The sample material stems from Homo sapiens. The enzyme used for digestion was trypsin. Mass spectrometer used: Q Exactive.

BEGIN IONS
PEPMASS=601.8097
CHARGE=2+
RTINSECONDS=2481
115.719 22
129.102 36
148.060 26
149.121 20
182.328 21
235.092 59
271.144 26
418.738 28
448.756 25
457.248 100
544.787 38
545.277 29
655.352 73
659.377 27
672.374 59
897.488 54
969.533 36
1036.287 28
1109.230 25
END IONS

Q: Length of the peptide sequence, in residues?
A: Its length is 10 residues.

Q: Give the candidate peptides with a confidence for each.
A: RTQAPTK(gg)ASE
Match confidence: near certain, 99%
Competing matches: -

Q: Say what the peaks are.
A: y1 = 148.060, y2 = 235.092, b4 = 457.248, b6 = 655.352, b7 = 897.488

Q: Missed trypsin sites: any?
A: Cleavage was missed after R1, for a total of 1.

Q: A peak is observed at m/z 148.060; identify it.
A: That's y1 at m/z 148.060, in other words the last residue (E), charge 1+.

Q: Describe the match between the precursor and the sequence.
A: A theoretical m/z of 601.8098 puts the error at -0.2 ppm.

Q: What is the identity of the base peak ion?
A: Peak at m/z 457.248, assigned b4: the first 4 residues (RTQA), charge 1+.